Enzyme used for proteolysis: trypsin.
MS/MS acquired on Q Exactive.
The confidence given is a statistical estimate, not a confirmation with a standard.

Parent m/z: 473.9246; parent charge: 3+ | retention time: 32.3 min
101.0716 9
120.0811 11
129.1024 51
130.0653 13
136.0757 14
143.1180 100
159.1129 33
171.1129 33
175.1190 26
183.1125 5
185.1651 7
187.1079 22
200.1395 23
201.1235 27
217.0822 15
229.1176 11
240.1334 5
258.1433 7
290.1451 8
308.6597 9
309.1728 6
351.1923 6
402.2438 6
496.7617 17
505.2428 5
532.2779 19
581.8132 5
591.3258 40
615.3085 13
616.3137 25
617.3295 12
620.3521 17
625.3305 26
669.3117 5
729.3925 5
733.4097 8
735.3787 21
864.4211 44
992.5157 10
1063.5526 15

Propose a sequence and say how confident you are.
AVSVAKEDFANIR, 0.99

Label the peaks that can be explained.
immonium F = 120.0811; a2 = 143.1180; int VS-CO = 159.1129; b2 = 171.1129; y1 = 175.1190; int VS = 187.1079; int AK = 200.1395; b3-H2O = 240.1334; b3 = 258.1433; y3 = 402.2438; y8++ = 496.7617; y9++ = 532.2779; y10++ = 581.8132; y5 = 620.3521; y11++ = 625.3305; y6 = 735.3787; y7 = 864.4211; y8 = 992.5157; y9 = 1063.5526

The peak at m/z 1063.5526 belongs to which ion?
Identity of m/z 1063.5526: y9 - the last 9 residues (AKEDFANIR), charge 1+.

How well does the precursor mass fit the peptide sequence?
m/z (calc) = 473.9245; error = +0.1 ppm.